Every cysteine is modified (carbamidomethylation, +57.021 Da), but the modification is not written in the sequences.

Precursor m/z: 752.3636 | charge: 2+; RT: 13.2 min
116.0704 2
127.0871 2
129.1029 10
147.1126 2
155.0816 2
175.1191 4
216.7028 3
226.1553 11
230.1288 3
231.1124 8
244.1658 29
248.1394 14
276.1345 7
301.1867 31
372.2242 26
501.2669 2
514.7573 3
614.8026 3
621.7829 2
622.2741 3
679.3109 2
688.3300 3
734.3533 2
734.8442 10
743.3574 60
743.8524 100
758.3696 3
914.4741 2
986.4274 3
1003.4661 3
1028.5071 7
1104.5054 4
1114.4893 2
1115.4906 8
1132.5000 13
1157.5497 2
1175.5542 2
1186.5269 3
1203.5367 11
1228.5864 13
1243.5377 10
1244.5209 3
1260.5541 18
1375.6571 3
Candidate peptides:
1) QFAENREQEAGPK [0.99]
Formula: C63H98N20O23
Calculated monoisotopic mass: 1502.7114 Da
Precursor mass error: +0.8 ppm
Matched intensity: 92%
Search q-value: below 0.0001
Source protein: Pyridoxal phosphate homeostasis protein (FRAAL2202, Q0RNN5)
Precursor neutral mass: 1502.713 Da
Residues whose order the peaks leave open: E7-Q8
Fragment assignments: parent-NH3++ = 743.8524; parent-H2O++ = 743.3574; y3 = 301.1867; y2 = 244.1658; y4 = 372.2242; b11 = 1260.5541; a2 = 248.1394; b9 = 1132.5000; y11 = 1228.5864; b10 = 1203.5367; y2-H2O = 226.1553; b11-NH3 = 1243.5377; y1-H2O = 129.1029; b9-NH3 = 1115.4906; b2 = 276.1345; y9 = 1028.5071; a9 = 1104.5054; y12++ = 688.3300; y9++ = 514.7573; b10-NH3 = 1186.5269; y7 = 758.3696; b11-NH3++ = 622.2741; b8-NH3 = 986.4274; y11++ = 614.8026; b8 = 1003.4661; y12 = 1375.6571; y8 = 914.4741; y1 = 147.1126; y10 = 1157.5497; y5 = 501.2669; b12++ = 679.3109; b11-H2O++ = 621.7829; internal-GP = 155.0816; b9-H2O = 1114.4893; internal-GP-CO = 127.0871

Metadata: The sample was prepared from Frankia alni ACN14a. The proteins were cleaved with trypsin. The instrument was Q Exactive.